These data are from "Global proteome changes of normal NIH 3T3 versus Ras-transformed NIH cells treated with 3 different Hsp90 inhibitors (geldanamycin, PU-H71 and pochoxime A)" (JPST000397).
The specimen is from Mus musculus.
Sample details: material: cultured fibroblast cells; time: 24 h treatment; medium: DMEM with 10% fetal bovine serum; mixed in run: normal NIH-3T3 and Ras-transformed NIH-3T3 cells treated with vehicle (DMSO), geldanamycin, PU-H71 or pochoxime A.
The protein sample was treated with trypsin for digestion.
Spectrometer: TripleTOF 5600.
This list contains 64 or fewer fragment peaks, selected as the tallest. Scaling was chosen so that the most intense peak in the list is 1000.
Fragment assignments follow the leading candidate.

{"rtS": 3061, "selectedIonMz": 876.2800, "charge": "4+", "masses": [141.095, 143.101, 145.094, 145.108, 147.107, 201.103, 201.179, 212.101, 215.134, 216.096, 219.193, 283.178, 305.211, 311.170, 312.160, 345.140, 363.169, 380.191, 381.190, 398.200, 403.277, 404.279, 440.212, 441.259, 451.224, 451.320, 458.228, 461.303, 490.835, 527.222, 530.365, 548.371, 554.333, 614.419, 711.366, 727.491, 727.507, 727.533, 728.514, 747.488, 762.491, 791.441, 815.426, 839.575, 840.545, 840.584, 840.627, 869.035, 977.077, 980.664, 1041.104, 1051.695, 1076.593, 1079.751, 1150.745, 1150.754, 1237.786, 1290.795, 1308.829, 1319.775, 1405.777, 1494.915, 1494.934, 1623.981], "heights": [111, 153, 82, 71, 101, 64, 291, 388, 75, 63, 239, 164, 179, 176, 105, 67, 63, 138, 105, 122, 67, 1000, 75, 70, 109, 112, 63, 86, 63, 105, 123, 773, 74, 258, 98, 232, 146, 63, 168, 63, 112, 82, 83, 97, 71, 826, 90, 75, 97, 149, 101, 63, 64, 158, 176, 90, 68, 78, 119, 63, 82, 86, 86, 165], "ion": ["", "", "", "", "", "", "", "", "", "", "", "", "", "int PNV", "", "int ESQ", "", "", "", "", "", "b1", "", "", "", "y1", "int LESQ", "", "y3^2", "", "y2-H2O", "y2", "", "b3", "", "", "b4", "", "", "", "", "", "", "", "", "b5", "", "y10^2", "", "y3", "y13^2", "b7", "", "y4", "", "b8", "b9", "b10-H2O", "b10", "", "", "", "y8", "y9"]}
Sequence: (+304.21)-VPLLLPNVSALESQIEMGNIVK(+304.21)PK(+304.21) - near certain
PTMs: an iTRAQ 8-plex tag on the N-terminus, an iTRAQ 8-plex tag on K22 and an iTRAQ 8-plex tag on K24 | Formula: C138[13C]21H273N38[15N]3O43S | Calculated mass: 3501.0772 Da | Matched intensity: 50% | Bond coverage: 16 of 23 | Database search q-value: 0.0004 | Protein: Reticulon-4 (Rtn4, Q99P72) | Neutral mass: 3501.091 Da | Stretches of unproven order: P2-L3, P6-N7, E12-Q14, M17-I20